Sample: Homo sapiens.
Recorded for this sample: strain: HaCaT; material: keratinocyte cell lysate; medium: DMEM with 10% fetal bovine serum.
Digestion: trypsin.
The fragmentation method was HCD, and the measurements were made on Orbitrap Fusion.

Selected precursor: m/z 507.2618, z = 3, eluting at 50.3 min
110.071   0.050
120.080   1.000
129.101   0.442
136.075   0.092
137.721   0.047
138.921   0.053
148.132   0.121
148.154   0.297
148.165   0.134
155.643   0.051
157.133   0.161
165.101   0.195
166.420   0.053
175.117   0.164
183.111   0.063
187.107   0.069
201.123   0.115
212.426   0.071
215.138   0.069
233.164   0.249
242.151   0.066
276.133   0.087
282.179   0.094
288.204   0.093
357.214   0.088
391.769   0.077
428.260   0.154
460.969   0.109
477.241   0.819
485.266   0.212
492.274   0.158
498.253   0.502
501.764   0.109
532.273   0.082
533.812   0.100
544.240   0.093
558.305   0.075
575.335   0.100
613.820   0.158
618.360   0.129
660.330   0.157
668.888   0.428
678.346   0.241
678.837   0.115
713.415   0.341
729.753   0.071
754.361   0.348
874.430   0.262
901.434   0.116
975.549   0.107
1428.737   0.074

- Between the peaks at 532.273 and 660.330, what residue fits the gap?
  The match is glutamine (Q): gap 128.057, residue mass 128.059.

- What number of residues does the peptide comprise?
  12 amino acid residues.

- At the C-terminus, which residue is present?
  R (arginine).

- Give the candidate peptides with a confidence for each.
  FQELKDVQDELR (0.99)

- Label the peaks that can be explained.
  * 175.117 = y1
* 288.204 = y2
* 532.273 = y4
* 660.330 = y5
* 874.430 = y7
* 501.764 = y8^2
* 558.305 = y9^2
* 276.133 = b2
* 613.820 = y10-18^2
* 678.346 = y11-17^2
* 357.214 = int. LKD
* 120.080 = imm. F